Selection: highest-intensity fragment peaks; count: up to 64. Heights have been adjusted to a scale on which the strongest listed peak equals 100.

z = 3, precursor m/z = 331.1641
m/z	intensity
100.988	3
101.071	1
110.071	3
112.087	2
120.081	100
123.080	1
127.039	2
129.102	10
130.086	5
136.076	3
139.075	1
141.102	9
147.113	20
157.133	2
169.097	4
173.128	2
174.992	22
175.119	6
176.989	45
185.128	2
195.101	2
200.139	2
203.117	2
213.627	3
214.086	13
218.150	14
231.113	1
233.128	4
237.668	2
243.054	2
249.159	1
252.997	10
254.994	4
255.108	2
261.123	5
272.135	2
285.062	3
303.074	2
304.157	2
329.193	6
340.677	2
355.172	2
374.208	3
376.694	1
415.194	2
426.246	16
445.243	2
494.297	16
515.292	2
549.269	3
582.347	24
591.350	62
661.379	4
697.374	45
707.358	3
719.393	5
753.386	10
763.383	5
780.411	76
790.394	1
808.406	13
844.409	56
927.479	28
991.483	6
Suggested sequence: FM(ox)DRPPGR [high, 99%]
Modifications: oxidation on M2
Mass error: -0.1 ppm
Bonds covered: 6 of 7
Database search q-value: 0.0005
Observed mass: 990.470 Da
Stretches of unproven order: P6-G7
Peak annotations:
112.087	immonium R-NH3
120.081	immonium F
175.119	y1
213.627	y4++
231.113	b2-CH4SO
233.128	y6+++
329.193	y3
340.677	y6-NH3++
426.246	y4
582.347	y5
697.374	y6
780.411	y7-CH4SO
844.409	y7
991.483	parent

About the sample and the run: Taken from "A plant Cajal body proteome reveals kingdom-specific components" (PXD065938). Taxon: Nicotiana benthamiana. The study isolates plant Cajal bodies from Nicotiana benthamiana leaves by fluorescence-activated nuclei and particle sorting of coilin-GFP-labelled particles and profiles them by label-free proteomics against nuclear input and negative-control samples. TurboID proximity labelling with Cajal body proteins as baits, against free TurboID, complements the isolated proteome. The deposited runs are search-engine peak list partitions, each pooling spectra from all samples of one experiment. Conditions of this sample: material: leaf nuclear fractions and isolated Cajal bodies; extract: fluorescence-activated sorted nuclei and particles, crosslink reversed; method: label-free, Orbitrap Exploris 480, top20 HCD; pooled peak list. Peptides were produced with trypsin as the protease. Where isotope peaks gave a fragment's charge, it was converted to its singly charged m/z.